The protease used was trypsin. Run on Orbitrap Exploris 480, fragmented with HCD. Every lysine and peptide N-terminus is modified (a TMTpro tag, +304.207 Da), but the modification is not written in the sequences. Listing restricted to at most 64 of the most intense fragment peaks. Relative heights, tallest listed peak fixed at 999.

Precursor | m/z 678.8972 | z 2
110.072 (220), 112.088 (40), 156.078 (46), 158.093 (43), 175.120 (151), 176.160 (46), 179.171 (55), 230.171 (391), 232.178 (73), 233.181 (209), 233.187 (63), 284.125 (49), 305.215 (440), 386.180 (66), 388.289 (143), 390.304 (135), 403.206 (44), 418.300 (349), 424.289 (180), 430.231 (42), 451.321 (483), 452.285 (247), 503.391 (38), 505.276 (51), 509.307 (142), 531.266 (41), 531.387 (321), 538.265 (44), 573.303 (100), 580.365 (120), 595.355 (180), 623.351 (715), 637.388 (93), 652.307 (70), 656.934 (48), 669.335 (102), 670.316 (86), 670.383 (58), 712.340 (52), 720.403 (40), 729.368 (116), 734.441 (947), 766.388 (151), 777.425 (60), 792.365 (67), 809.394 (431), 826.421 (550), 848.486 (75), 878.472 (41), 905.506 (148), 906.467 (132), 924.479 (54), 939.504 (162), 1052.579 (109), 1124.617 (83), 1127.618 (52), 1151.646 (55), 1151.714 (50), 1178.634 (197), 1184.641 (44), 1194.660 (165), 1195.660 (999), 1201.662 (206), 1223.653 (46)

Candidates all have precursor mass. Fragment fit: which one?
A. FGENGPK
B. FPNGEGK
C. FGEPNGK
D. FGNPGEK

Best fit: D

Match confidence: 99%
Identified fragments: {"284.125": "int(PGE)", "305.215": "tag ion", "424.289": "a1", "451.321": "y1", "452.285": "b1", "509.307": "b2", "580.365": "y2", "595.355": "a3", "623.351": "b3", "637.388": "y3", "670.383": "precursor-NH3(2+)", "720.403": "b4", "734.441": "y4", "777.425": "b5", "848.486": "y5", "878.472": "a6", "905.506": "y6", "906.467": "b6"}